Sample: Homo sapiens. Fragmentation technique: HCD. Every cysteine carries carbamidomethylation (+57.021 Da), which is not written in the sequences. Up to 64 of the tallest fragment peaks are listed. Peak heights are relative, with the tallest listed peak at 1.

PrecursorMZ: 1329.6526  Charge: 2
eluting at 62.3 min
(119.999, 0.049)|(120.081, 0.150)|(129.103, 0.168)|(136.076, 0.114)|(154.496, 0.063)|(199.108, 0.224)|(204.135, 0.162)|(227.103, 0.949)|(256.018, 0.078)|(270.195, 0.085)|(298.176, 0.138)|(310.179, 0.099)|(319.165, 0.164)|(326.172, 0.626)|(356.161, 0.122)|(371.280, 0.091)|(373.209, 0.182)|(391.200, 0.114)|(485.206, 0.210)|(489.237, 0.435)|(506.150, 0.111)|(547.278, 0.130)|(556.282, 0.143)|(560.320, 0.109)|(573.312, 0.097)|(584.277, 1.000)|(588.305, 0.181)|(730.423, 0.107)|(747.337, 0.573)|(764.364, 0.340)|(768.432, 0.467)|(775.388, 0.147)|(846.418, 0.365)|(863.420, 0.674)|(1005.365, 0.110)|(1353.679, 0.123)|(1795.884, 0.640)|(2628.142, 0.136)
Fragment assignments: 584.277 -> b5-NH3 | 227.103 -> internal-PE | 863.420 -> b7 | 1795.884 -> y16 | 326.172 -> internal-PEV | 747.337 -> b6-NH3 | 489.237 -> internal-PEVY | 846.418 -> y8 | 764.364 -> b6 | 199.108 -> internal-PT | 485.206 -> b4-NH3 | 588.305 -> internal-PEVYV | 129.103 -> y1-H2O | 319.165 -> y3 | 204.135 -> y2 | 120.081 -> imm F | 775.388 -> y7 | 298.176 -> internal-VPT | 547.278 -> y5 | 356.161 -> b3-NH3 | 136.076 -> imm Y
Sequence: QFPEVYVPTVFENYVADIEVDGK
Chance of being right: 0.90
Modifications: none
Elemental formula: C124H180N26O39
Calculated monoisotopic mass: 2657.2901 Da
Mass error: +0.2 ppm
Intensity explained: 78%
Protein match: Transforming protein RhoA (RHOA, P61586)
Residues: 29-51
Species: Homo sapiens
Neutral mass: 2657.291 Da